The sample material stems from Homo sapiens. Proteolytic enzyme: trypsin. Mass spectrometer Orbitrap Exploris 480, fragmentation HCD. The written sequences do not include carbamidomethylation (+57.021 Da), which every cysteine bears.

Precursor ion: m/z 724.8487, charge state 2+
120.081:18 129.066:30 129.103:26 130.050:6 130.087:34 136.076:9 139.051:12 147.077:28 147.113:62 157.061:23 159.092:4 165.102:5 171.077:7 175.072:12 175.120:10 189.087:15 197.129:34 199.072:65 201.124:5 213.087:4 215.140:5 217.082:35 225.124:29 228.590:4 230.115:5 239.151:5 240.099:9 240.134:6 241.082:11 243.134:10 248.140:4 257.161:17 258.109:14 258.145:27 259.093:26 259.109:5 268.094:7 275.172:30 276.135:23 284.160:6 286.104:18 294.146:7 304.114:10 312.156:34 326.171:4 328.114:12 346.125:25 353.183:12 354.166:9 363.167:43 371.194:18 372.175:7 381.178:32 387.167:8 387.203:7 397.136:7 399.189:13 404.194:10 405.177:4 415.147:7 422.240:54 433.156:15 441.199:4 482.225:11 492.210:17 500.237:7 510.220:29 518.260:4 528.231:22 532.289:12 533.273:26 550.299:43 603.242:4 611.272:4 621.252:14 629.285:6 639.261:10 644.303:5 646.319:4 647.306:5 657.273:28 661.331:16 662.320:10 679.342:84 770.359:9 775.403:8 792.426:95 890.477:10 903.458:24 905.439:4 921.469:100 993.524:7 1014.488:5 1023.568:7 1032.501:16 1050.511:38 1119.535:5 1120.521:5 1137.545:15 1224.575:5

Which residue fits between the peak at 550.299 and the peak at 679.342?
Measured gap 129.043 versus residue mass 129.043: a match to glutamate (E).

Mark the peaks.
120.081	F immonium
129.103	y1-H2O
130.087	y1-NH3
147.077	internal SS-CO
147.113	y1
157.061	internal SS-H2O
175.072	internal SS
189.087	internal SE-CO
197.129	a2
199.072	internal SE-H2O
201.124	internal LS
215.140	internal EL-CO
217.082	internal SE
225.124	b2
230.115	internal EQ-CO
240.099	internal EQ-H2O
241.082	internal EE-H2O
243.134	internal EL
248.140	internal QF-CO
257.161	y2-H2O
258.109	internal EQ
258.145	y2-NH3
259.093	internal EE
275.172	y2
276.135	internal QF
284.160	a3
286.104	internal SSE-H2O
294.146	b3-H2O
304.114	internal SSE
312.156	b3
328.114	internal SEE-H2O
346.125	internal SEE
354.166	internal EEL-H2O
371.194	a4
372.175	internal EEL
381.178	b4-H2O
387.167	internal EQF-H2O
399.189	b4
404.194	internal QFQ
405.177	internal EQF
422.240	y3
433.156	internal SSEE
500.237	a5
510.220	b5-H2O
518.260	internal LEQF
528.231	b5
532.289	y4-H2O
533.273	y4-NH3
550.299	y4
639.261	b6-H2O
657.273	b6
661.331	y5-H2O
662.320	y5-NH3
679.342	y5
770.359	b7
775.403	y6-NH3
792.426	y6
903.458	y7-H2O
921.469	y7
1032.501	y8-H2O
1050.511	y8
1119.535	y9-H2O
1120.521	y9-NH3
1137.545	y9
1224.575	y10

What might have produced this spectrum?
1. [-17.0265]-QLSSEELEQFQK | 0.99

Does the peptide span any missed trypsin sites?
No missed sites.